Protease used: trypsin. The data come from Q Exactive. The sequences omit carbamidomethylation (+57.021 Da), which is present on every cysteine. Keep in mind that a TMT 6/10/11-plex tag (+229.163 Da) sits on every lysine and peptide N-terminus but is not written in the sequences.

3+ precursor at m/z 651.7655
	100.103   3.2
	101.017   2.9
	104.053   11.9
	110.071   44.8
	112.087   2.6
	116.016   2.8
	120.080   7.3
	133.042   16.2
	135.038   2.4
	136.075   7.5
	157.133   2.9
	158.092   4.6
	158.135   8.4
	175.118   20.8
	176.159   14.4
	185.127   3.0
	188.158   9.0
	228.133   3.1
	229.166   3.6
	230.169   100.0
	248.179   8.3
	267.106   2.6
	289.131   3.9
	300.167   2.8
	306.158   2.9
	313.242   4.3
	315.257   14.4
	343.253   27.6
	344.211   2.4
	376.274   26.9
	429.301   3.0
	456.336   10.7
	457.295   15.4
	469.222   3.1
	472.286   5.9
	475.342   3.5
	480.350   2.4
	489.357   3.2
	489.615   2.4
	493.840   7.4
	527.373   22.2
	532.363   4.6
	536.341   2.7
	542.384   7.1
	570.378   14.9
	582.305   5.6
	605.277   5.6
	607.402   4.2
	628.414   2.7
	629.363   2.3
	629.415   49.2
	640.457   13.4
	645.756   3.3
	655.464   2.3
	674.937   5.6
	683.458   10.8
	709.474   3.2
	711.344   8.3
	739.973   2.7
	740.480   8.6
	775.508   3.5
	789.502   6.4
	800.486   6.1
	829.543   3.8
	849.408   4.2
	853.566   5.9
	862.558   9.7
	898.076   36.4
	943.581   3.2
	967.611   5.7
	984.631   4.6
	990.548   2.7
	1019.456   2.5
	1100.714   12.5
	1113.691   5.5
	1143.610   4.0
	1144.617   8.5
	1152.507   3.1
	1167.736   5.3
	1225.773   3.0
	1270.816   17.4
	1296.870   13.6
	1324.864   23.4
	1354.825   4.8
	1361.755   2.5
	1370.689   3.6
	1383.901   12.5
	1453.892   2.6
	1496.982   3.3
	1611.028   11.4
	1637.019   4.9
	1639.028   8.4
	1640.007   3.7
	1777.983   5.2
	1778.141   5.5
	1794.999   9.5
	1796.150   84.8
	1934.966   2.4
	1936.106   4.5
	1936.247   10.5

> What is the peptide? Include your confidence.
LNLLGLNKPGVK (confident)

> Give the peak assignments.
- y(1)+, 376.27
- y(2)+, 475.34
- y(3)+, 532.36
- y(4)+, 629.42
- y(5)++, 493.84
- y(6)+, 1100.71
- y(7)++, 607.40
- y(8)+, 1270.82
- y(9)+, 1383.90
- y(10)+, 1496.98
- y(11)+, 1611.03
- b(1)+, 343.25
- b(2)+, 457.30
- b(3)+, 570.38
- b(4)+, 683.46
- b(5)+, 740.48
- b(6)+, 853.57
- b(7)+, 967.61
- b(8)+, 1324.86
- b(10)++, 739.97
- b(11)++, 789.50
- a(1)+, 315.26
- a(2)+, 429.30
- a(3)+, 542.38
- a(4)+, 655.46
- a(8)+, 1296.87
- prec-H2O+++, 645.76
- whole tag, 230.17

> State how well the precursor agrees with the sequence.
Calculated m/z: 651.7658; error: -0.4 ppm.